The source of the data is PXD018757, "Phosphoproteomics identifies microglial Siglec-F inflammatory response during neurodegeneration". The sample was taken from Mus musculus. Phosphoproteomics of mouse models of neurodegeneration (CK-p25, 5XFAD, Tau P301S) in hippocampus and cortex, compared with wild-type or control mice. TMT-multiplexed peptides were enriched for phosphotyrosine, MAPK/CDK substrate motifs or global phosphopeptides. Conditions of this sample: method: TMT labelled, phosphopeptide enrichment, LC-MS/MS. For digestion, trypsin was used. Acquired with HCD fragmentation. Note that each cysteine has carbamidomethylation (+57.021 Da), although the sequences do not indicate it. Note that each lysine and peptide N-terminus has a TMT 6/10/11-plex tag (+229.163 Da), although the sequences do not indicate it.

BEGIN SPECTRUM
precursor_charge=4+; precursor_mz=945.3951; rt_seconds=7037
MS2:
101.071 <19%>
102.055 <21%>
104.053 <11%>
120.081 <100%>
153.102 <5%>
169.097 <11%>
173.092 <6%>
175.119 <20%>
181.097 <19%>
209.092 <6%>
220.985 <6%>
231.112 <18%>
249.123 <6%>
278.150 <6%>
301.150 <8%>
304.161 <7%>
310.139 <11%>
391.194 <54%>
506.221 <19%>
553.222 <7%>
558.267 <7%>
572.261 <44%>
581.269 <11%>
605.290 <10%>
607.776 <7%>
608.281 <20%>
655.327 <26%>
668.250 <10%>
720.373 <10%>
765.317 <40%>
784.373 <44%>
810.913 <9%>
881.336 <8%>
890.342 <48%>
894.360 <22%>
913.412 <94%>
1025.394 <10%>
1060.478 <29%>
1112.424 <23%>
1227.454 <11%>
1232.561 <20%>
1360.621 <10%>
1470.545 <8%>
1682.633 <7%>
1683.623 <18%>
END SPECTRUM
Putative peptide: YFDEEFTAQMITIT[Phospho]PPDQDDSMECVDSER
Estimated confidence: favoured, 65%
Also possible: YFDEEFTAQMIT[Phospho]ITPPDQDDSMECVDSER, outside chance, 30%
Too few site-determining ions to place the modification firmly.
Source protein: RAC-alpha serine/threonine-protein kinase (Akt1, P31750); Species: Mus musculus; Measured neutral mass: 3777.551 Da
Labelled peaks (top candidate):
101.071  imm Q
102.055  imm E
104.053  imm M
120.081  imm F
173.092  int TA
175.119  y1
231.112  int FT-H2O
249.123  int FT
301.150  int TAQ
304.161  y2
310.139  int PPD
391.194  y3
506.221  y4
553.222  int PPDQD
605.290  y5
655.327  b3
668.250  int PPDQDD
765.317  y6
784.373  b4
881.336  y15-H2O(2+)
890.342  y15(2+)
894.360  y7
913.412  b5
1025.394  y8
1060.478  b6
1112.424  y9
1227.454  y10
1232.561  b8
1360.621  b9
1470.545  y12
1682.633  y14